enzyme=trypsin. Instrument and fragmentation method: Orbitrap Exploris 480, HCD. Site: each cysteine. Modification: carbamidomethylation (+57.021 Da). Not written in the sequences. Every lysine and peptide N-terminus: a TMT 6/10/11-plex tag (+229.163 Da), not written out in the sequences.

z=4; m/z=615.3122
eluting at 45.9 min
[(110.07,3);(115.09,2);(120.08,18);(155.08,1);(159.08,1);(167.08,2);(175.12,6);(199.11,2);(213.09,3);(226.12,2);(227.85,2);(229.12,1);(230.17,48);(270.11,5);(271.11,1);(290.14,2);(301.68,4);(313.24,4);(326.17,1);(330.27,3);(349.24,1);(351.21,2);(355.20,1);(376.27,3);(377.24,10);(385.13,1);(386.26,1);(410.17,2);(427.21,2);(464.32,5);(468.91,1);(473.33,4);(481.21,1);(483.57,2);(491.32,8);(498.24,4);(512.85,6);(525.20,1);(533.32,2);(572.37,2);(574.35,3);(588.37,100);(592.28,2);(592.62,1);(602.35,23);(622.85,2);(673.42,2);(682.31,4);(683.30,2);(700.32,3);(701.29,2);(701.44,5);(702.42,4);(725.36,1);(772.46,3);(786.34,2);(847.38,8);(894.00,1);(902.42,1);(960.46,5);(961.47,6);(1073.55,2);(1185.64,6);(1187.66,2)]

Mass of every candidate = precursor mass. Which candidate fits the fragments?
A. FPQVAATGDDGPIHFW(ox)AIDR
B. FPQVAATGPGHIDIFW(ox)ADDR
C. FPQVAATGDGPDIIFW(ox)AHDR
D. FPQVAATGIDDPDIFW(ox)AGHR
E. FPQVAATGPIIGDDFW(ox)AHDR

(C)
Matched b and y ions by option: 7 for A, 5 for B, 11 for C, 4 for D and 9 for E.

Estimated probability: 90%
Ion assignments: immonium H 110.07 | immonium F 120.08 | y1 175.12 | tag ion 230.17 | DGP internal 270.11 | y2 290.14 | PDI internal 326.17 | a1 349.24 | b1 377.24 | y3-NH3 410.17 | y3 427.21 | y4-NH3 481.21 | y4 498.24 | a3 574.35 | b3 602.35 | y5-H2O 682.31 | y5 700.32 | b5 772.46 | y6 847.38 | y7 960.46 | y8 1073.55